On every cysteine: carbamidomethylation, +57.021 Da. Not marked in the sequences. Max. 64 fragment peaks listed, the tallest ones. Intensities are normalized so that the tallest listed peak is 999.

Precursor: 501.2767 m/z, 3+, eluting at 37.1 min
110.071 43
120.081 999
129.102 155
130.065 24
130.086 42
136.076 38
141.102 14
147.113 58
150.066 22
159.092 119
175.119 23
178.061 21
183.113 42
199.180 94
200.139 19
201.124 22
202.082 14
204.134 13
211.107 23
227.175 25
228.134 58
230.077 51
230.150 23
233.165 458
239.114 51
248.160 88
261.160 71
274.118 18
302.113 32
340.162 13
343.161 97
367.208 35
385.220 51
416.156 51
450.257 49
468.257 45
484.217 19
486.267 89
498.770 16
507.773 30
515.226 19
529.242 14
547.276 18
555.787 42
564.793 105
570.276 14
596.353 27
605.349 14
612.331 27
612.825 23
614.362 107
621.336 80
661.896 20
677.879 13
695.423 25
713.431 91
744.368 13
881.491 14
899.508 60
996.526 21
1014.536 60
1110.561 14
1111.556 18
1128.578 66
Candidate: FIINDWVKTHTK
Confidence: firm, 99%
Bonds covered: 11 of 11; Neutral mass: 1500.808 Da
Marked peaks: immonium H at 110.071, immonium F at 120.081, y1-H2O+ at 129.102, y1-NH3+ at 130.086, y1+ at 147.113, immonium W at 159.092, II-CO internal at 199.180, IN-CO internal at 200.139, ND-CO internal at 202.082, II internal at 227.175, IN internal at 228.134, ND internal at 230.077, y2-H2O+ at 230.150, a2+ at 233.165, TH internal at 239.114, y2+ at 248.160, b2+ at 261.160, DW-CO internal at 274.118, DW internal at 302.113, THT internal at 340.162, IND internal at 343.161, y3-H2O+ at 367.208, y3+ at 385.220, NDW internal at 416.156, y7++ at 450.257, y4-H2O+ at 468.257, y4+ at 486.267, y8-H2O++ at 498.770, y8++ at 507.773, NDWV internal at 515.226, INDW internal at 529.242, y9-H2O++ at 555.787, y9++ at 564.793, y5-H2O+ at 596.353, y10-H2O++ at 612.331, y10-NH3++ at 612.825, y5+ at 614.362, y10++ at 621.336, y11++ at 677.879, y6-H2O+ at 695.423, y6+ at 713.431, y7-H2O+ at 881.491, y7+ at 899.508, y8-H2O+ at 996.526, y8+ at 1014.536, y9-H2O+ at 1110.561, y9-NH3+ at 1111.556, y9+ at 1128.578

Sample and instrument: Species of origin: Homo sapiens. The study tests a serum- and albumin-free culture approach for adipose-derived stem cells (ASCs) and uses it to assess how hypoxia changes the ASC proteome. ASCs from three donors were preconditioned for 24 h at 20 % or 1 % oxygen. Conditioned medium was split into a secretome (>30 kDa) and a peptidome (3–30 kDa) fraction, cell lysates gave the proteome, and each was measured in four biological replicates by label-free LC-MS/MS. Experimental condition: strain: primary adipose-derived stem cells; medium: StemPro E8 serum- and albumin-free medium; time: 24 h preconditioning; method: nanoUPLC C18 reversed phase, Q Exactive Plus, positive mode, label-free. The proteins underwent trypsin digestion. Fragmentation by HCD.